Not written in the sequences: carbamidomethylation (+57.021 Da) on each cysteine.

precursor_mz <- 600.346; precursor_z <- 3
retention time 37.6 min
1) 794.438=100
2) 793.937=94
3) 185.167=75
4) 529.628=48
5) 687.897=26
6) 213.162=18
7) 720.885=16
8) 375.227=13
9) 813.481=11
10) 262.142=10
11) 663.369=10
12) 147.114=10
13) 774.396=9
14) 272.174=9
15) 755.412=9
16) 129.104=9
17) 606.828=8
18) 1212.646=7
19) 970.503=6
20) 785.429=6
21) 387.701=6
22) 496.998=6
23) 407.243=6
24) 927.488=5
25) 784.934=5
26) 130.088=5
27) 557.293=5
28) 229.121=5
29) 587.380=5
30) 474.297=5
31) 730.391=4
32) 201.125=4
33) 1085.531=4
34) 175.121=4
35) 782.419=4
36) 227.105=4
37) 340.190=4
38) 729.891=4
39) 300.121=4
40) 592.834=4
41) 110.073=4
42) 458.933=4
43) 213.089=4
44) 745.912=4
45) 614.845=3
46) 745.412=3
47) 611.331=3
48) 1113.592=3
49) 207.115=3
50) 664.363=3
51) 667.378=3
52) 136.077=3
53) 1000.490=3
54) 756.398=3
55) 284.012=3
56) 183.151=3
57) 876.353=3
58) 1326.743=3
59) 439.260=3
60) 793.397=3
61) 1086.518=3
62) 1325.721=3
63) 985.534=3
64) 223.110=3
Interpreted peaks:
147.11 → y1 +K
262.14 → y2 +D
375.23 → y3 +L
474.30 → y4 +V
587.38 → y5 +L
813.48 → y7 +PE
407.24 → y7^2
687.90 → y11^2
745.41 → y12^2 +D
793.94 → y13^2 +P
529.63 → y13^3
213.16 → b2 +VI
1212.65 → b10
606.83 → b10^2
663.37 → b11^2 +L
129.10 → y1-H2O
130.09 → y1-NH3
784.93 → y13-H2O^2
785.43 → y13-NH3^2
185.17 → a2
201.13 → int(LD-CO)
213.09 → int(PD)
227.11 → int(PE)
229.12 → int(LD)
340.19 → int(PEL)
439.26 → int(PELV)
611.33 → int(PDNRK)
774.40 → int(PDNRKY)
136.08 → immonium Y
745.91 → y12^2 M+1
794.44 → y13^2 M+1
Interpretation: VIPDNRKYPELVLDK
Est. probability: 0.99
Other possibilities: n/a
Modified residues: none
Formula: C82H135N21O24
Monoisotopic mass: 1797.9989 Da
Bonds covered: 9 of 14
Taxon: Homo sapiens
Stretches of unproven order: V1-I2, N5-Y8, P9-E10

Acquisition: The sample material stems from Homo sapiens. Digestion of the proteins employed trypsin. Precursors were fragmented using HCD.